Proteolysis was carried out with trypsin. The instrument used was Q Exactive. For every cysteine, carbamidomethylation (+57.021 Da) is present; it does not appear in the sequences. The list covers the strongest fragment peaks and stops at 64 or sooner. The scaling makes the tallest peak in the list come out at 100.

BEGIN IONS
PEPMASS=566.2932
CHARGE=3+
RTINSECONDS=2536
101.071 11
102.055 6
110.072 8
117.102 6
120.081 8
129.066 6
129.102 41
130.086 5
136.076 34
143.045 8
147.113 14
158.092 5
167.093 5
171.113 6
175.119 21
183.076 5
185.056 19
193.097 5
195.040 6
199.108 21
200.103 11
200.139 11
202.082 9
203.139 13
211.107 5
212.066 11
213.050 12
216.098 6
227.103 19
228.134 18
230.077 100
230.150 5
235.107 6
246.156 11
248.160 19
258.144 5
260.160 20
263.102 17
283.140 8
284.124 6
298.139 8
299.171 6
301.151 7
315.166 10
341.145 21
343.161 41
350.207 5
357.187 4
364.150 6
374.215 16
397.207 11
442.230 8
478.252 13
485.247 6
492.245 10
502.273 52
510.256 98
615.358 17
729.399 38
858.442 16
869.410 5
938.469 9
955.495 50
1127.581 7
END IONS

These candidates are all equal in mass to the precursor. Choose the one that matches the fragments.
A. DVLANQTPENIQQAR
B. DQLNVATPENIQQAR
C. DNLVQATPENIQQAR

C
Matched b and y ions stand at 9 for A, 10 for B and 13 for C.

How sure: 99%
Ions assigned: 175.119 -> y1; 246.156 -> y2; 374.215 -> y3; 502.273 -> y4; 615.358 -> y5; 729.399 -> y6; 858.442 -> y7; 955.495 -> y8; 478.252 -> y8(2+); 1127.581 -> y10; 230.077 -> b2; 343.161 -> b3; 442.230 -> b4; 158.092 -> y1-NH3; 357.187 -> y3-NH3; 485.247 -> y4-NH3; 938.469 -> y8-NH3; 212.066 -> b2-H2O; 213.050 -> b2-NH3; 202.082 -> a2; 315.166 -> a3; 171.113 -> internal-TP-CO; 199.108 -> internal-TP; 200.103 -> internal-QA; 200.139 -> internal-NL-CO; 227.103 -> internal-PE; 228.134 -> internal-NL; 283.140 -> internal-QAT-H2O; 299.171 -> internal-VQA; 301.151 -> internal-QAT; 341.145 -> internal-PEN; 101.071 -> imm Q; 102.055 -> imm E